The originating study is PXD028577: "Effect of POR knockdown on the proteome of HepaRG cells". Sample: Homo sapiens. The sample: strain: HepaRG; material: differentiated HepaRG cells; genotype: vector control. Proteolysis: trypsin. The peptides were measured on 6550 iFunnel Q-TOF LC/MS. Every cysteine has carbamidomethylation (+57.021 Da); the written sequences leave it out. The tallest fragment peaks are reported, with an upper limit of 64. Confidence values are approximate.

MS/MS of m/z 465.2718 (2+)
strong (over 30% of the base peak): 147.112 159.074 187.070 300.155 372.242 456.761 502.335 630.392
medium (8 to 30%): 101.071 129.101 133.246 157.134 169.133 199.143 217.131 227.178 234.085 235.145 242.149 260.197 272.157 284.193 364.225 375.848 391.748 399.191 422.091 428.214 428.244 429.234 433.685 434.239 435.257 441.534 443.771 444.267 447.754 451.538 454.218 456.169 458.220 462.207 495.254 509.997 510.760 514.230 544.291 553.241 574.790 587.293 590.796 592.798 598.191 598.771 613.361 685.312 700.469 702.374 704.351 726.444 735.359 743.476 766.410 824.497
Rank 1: DALQK(+43.01)ALK, 90%
Formula: C40H72N12O13
Calculated monoisotopic mass: 928.5342 Da
Matched intensity: 50%
Source protein: Delta-1-pyrroline-5-carboxylate dehydrogenase, mitochondrial (ALDH4A1, P30038)
Location: 48-55
Protein's organism: Homo sapiens
Measured neutral mass: 928.529 Da
Stretches of unproven order: D1-A2, K5-A6
What each peak is: 147.112 (y1) | 260.197 (y2) | 502.335 (y4) | 630.392 (y5) | 743.476 (y6) | 372.242 (y6^2) | 187.070 (b2) | 300.155 (b3) | 428.214 (b4) | 129.101 (y1-H2O) | 613.361 (y5-NH3) | 726.444 (y6-NH3) | 766.410 (b7-NH3) | 159.074 (a2) | 272.157 (a3) | 456.761 (precursor-NH3^2) | 242.149 (internal LQ) | 101.071 (imm Q)